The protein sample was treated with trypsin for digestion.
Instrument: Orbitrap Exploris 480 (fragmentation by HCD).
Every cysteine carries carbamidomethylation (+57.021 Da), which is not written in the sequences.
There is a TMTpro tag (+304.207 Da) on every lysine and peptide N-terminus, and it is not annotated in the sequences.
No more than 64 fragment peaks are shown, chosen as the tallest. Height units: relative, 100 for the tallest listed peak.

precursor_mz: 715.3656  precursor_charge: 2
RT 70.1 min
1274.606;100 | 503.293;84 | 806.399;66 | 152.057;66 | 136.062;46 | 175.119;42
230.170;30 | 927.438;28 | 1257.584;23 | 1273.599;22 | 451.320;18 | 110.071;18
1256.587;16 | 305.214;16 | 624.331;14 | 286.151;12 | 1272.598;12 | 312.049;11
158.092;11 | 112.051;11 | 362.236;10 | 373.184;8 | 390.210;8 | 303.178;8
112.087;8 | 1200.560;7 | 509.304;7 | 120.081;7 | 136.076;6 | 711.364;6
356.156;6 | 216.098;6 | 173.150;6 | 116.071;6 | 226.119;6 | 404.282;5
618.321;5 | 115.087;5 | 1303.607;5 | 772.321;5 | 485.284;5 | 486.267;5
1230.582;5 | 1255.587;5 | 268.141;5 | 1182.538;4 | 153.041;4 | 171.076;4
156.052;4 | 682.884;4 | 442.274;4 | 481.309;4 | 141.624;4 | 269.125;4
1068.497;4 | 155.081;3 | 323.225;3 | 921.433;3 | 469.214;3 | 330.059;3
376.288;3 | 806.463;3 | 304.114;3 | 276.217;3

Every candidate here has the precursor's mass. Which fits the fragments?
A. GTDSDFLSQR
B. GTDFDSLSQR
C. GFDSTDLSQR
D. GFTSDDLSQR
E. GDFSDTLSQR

Candidate C. Count of matched b and y ions: 7 for A, 7 for B, 13 for C, 10 for D and 10 for E.

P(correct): 99%
Assigned peaks:
175.119: y1+
303.178: y2+
390.210: y3+
503.293: y4+
618.321: y5+
806.399: y7+
921.433: y8+
1068.497: y9+
362.236: b1+
509.304: b2+
624.331: b3+
711.364: b4+
927.438: b6+
158.092: y1-NH3+
286.151: y2-NH3+
373.184: y3-NH3+
485.284: y4-H2O+
486.267: y4-NH3+
481.309: a2+
304.114: internal DST
112.087: imm. R-NH3
120.081: imm. F
305.214: tag ion